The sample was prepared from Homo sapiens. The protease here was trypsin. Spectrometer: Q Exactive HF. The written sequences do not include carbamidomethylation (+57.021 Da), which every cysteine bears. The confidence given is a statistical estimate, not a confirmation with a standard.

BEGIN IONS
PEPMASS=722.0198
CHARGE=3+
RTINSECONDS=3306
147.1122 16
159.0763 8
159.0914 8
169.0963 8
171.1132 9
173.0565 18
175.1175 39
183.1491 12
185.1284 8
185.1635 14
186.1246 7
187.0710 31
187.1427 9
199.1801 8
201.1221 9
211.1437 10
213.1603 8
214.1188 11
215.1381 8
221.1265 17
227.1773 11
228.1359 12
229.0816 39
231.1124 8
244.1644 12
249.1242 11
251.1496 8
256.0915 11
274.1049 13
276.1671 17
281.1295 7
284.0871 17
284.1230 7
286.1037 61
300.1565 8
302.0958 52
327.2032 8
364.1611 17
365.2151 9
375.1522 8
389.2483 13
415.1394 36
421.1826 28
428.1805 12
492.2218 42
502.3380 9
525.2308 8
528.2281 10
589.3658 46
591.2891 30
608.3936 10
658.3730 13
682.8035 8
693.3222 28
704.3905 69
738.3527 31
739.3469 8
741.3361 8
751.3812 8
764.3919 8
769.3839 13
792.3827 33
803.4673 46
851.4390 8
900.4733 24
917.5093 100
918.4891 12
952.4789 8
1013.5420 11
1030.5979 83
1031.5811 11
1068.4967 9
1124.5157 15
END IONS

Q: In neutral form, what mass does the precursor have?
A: Evaluating 3 × (m/z − 1.00728) gives 2163.038 Da.

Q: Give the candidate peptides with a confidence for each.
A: PGGSEPPAVFTGDTLFVAGCGK
Confidence in the match: almost certain

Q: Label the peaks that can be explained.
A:
m/z 147.1122: y1
m/z 364.1611: y3
m/z 421.1826: y4
m/z 492.2218: y5
m/z 591.2891: y6
m/z 738.3527: y7
m/z 851.4390: y8
m/z 952.4789: y9
m/z 1124.5157: y11
m/z 428.1805: b5
m/z 525.2308: b6
m/z 693.3222: b8
m/z 792.3827: b9
m/z 186.1246: y2-H2O
m/z 281.1295: b4-H2O
m/z 764.3919: a9

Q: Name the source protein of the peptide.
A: Hydroxyacylglutathione hydrolase, mitochondrial (HAGH, Q16775), residues 170 to 191.

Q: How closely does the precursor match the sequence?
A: m/z (calc) = 722.0175; error = +3.2 ppm.

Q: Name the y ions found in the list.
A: y1, y3, y4, y5, y6, y7, y8, y9 and y11.

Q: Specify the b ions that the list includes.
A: b5, b6, b8 and b9.